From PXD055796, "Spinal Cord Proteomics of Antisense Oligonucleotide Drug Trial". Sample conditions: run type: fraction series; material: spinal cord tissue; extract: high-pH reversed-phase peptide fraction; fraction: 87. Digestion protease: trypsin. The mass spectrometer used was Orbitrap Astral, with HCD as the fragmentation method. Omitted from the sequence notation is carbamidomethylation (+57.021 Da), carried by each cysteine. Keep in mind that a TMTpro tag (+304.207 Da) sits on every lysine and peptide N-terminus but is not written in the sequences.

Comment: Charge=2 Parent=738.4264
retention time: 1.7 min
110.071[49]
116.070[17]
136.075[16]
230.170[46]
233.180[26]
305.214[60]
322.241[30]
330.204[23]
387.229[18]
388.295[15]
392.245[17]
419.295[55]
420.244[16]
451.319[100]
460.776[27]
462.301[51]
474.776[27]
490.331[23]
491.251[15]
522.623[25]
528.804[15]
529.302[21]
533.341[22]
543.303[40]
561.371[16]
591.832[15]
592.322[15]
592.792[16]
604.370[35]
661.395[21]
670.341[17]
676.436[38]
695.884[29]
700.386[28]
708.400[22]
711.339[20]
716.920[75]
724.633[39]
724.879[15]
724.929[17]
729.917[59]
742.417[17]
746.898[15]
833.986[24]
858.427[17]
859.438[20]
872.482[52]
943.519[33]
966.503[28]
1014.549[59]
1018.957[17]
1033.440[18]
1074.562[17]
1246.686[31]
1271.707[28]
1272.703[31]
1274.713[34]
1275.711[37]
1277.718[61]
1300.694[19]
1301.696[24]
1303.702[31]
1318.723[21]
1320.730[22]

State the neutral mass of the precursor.
The expression (m/z − 1.00728) × 2 evaluates to 1474.838 Da.

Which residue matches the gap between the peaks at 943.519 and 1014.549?
A gap of 71.030 fits alanine (A), residue mass 71.037.

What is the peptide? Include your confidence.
{"R(+0.98)AAGGGSYK": "90%"}

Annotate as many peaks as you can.
451.319,y1
305.214,intact tag
729.917,p-NH3^2+
1014.549,y8
872.482,y6
462.301,b1
604.370,b3
943.519,y7
533.341,b2
661.395,b4
136.075,immonium Y

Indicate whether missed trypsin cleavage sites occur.
No missed cleavages.

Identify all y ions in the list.
y1, y6, y7 and y8.